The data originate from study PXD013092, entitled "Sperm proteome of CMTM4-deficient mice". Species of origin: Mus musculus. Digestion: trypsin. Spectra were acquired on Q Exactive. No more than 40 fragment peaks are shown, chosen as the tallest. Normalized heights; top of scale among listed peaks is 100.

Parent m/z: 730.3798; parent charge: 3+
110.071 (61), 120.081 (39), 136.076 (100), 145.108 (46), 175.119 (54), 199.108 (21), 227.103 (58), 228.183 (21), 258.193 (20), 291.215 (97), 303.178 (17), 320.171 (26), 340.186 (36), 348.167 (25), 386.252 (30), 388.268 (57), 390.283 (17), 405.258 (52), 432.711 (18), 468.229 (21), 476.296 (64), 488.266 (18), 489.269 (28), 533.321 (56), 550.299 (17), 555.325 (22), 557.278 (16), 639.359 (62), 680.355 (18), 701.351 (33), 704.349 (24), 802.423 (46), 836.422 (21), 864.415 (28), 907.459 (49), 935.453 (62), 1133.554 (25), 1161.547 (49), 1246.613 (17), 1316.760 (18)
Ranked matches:
1) RHPYFYAPELLYYANK(itraq4), 99%
PTMs: an iTRAQ 4-plex tag on K16
Theoretical neutral mass: 2188.1227 Da
Mass error: -2.4 ppm
Protein match: Albumin (ALB, P02769)
Stretches of unproven order: R1-F5, P8-E9
What each peak is:
110.071: immonium H
120.081: immonium F
136.076: immonium Y
145.108: whole tag
199.108: int(PE-CO)
227.103: int(PE)
291.215: y1
340.186: int(PEL)
405.258: y2
432.711: b6++
468.229: b7++
476.296: y3
639.359: y4
701.351: b5
802.423: y5
836.422: a6
864.415: b6
907.459: a7
935.453: b7
1133.554: a9
1161.547: b9